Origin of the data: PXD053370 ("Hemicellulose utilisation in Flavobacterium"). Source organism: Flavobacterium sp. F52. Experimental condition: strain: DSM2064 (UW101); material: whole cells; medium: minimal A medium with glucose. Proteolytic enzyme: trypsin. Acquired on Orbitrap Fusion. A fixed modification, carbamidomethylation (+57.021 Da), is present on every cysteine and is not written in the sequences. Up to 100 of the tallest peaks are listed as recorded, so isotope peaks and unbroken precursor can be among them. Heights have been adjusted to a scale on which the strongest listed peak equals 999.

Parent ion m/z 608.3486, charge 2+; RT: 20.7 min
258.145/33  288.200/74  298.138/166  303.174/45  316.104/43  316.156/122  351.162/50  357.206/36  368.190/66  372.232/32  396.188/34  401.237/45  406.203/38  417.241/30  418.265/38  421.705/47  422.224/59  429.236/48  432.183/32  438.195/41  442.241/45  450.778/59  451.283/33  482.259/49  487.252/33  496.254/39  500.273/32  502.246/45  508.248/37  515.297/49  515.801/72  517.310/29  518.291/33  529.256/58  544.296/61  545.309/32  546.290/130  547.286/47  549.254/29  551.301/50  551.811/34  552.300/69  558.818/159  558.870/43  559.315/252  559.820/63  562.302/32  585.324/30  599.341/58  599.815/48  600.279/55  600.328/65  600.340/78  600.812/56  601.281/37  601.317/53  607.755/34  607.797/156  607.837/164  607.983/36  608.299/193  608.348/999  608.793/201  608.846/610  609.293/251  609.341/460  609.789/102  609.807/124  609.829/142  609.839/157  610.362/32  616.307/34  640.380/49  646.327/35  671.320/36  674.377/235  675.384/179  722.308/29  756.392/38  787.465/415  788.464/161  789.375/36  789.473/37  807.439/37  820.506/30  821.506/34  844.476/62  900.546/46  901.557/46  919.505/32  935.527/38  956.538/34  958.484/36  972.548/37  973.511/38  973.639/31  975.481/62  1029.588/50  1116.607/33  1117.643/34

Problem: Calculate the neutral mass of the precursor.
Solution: Using (m/z − 1.00728) × 2, the mass is 1214.683 Da.

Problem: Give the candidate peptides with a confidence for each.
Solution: VSEIIKEEIR
Match confidence: 99%
Next best: none

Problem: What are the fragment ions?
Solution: y2 (288.200), b3-H2O (298.138), b3 (316.156), a4 (401.237), y3 (417.241), b4 (429.236), y7^2 (450.778), y7^2 M+1 (451.283), y8^2 (515.297), y4-NH3 (529.256), y4 (546.290), y9^2 (558.818), precursor-H2O^2 (599.341), precursor^2 (608.348), precursor^2 M+1 (608.846), y5 (674.377), y5 M+1 (675.384), y6 (787.465), y6 M+1 (788.464), y6 M+2 (789.473), y7 (900.546), y7 M+1 (901.557), y8 (1029.588), y9 (1116.607)

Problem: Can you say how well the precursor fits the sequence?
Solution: m/z (calc) = 608.3508; error = -3.6 ppm.

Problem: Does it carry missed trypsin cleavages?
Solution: 1, namely after K6.